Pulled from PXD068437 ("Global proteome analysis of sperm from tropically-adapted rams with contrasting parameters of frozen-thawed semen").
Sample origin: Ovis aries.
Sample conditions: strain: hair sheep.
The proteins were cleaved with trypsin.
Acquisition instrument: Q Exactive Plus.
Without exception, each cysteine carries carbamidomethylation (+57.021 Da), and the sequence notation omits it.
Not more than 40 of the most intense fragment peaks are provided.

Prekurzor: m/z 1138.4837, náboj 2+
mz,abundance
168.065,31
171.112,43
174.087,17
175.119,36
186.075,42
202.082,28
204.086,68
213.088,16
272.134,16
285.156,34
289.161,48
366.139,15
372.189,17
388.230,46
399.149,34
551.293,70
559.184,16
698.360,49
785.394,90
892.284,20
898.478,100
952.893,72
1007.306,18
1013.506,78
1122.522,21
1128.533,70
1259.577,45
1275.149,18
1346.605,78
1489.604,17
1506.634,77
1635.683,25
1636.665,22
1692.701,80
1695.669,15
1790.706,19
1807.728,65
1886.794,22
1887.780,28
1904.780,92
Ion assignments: y1 +R 175.119; y2 +N 289.161; y3 +V 388.230; y4 +Y 551.293; y5 +F 698.360; y6 +S 785.394; y7 +L 898.478; y8 +D 1013.506; y9 +D 1128.533; y10 +M 1259.577; y11 +S 1346.605; y12 +C 1506.634; y13 +E 1635.683; y14 +G 1692.701; y15 +D 1807.728; y16 +P 1904.780; y16++ 952.893; b2 +AV 171.112; b3 +N 285.156; b4 +S 372.189; y2-NH3 272.134; y12-NH3 1489.604; y15-NH3 1790.706; int NS-CO 174.087; int NS 202.082; int PD 213.088; int PDGE 399.149; int PDGEC 559.184
Ranked matches:
  AVNSPDGECSMDDLSFYVNR (0.99)
PTMs: only the fixed ones
Chemical formula: C94H142N26O36S2
Matched intensity: 81%
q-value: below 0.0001
Source protein: Uncharacterized protein (JEQ12_019975, A0A6P3TAY9)
Residues: 207-226
Stretches of unproven order: A1-V2